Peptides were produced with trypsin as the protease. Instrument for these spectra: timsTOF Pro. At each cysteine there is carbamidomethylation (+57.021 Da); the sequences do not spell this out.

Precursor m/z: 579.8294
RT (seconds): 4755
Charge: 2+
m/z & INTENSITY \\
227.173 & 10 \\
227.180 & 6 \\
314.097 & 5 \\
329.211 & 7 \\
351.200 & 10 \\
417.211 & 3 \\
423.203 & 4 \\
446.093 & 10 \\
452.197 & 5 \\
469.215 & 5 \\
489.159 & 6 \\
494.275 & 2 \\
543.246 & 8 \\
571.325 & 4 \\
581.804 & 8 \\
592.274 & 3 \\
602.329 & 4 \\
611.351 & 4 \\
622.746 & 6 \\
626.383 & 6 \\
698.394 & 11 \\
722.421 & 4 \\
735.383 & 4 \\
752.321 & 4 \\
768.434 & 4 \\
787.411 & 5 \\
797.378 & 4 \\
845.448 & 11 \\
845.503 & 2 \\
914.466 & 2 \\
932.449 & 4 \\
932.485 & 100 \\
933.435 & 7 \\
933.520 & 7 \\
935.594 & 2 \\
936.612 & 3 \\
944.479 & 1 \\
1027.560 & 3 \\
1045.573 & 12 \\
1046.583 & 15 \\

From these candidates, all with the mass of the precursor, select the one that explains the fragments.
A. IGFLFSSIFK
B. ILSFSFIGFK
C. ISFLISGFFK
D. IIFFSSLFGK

It is B, ILSFSFIGFK. b and y ions with a match: 1 for A, 7 for B, 2 for C and 4 for D.

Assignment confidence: almost certain
Fragment ions:
mz,ion
932.485,y8+
1046.583,y9+ isotope
1045.573,y9+
698.394,y6+
845.448,y7+
227.173,b2+
351.200,y3+
571.325,precursor-NH3++
611.351,y5+
1027.560,y9-H2O+
914.466,y8-H2O+